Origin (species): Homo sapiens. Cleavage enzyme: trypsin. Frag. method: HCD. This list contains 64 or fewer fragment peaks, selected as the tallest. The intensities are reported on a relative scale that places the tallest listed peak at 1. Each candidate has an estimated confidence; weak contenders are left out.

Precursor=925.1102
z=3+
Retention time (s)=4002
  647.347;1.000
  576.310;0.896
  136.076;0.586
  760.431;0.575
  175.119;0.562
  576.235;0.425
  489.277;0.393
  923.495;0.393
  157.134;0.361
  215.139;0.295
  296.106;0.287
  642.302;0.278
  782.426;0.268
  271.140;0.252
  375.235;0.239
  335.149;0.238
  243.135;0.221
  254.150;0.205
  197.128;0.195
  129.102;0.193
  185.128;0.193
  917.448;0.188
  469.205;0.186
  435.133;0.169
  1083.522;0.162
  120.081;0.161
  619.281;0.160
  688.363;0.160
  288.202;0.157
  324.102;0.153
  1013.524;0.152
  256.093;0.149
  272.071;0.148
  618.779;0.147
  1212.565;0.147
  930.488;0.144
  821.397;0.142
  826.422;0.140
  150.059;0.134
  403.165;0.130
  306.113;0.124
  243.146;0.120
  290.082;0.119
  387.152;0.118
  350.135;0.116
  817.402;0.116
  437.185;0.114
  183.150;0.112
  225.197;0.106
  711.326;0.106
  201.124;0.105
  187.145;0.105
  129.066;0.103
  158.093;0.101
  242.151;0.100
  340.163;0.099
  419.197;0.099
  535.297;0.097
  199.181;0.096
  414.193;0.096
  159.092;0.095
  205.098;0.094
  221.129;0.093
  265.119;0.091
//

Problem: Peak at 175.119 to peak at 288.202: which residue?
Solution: The observed gap, 113.083, agrees with the residue mass of leucine or isoleucine (L/I), 113.084.

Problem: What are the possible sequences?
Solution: LAPC[Carbamidomethyl]RLDC[Carbamidomethyl]YEGLIEC[Carbamidomethyl]YLASNSIR [confident]

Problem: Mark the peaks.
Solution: immonium Y (136.076); a2 (157.134); y1-NH3 (158.093); y1 (175.119); b2 (185.128); int. SI (201.124); int. IE-CO (215.139); int. IE (243.135); int. EC[Carbamidomethyl]-H2O (272.071); y2 (288.202); int. EC[Carbamidomethyl] (290.082); int. C[Carbamidomethyl]Y-CO (296.106); int. C[Carbamidomethyl]Y (324.102); int. YEG (350.135); y3 (375.235); int. IEC[Carbamidomethyl] (403.165); int. PC[Carbamidomethyl]R (414.193); int. C[Carbamidomethyl]YL (437.185); y4 (489.277); y5 (576.310); int. PC[Carbamidomethyl]RLD (642.302); y6 (647.347); y7 (760.431); b7 (826.422); y8 (923.495); y9 (1083.522); y10 (1212.565)

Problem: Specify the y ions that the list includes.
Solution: y1, y2, y3, y4, y5, y6, y7, y8, y9 and y10.

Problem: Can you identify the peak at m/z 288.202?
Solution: m/z 288.202, ion y2, the last 2 residues (IR), charge 1+.

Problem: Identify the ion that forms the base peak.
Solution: m/z 647.347 represents y6, namely the last 6 residues (ASNSIR), charge 1+.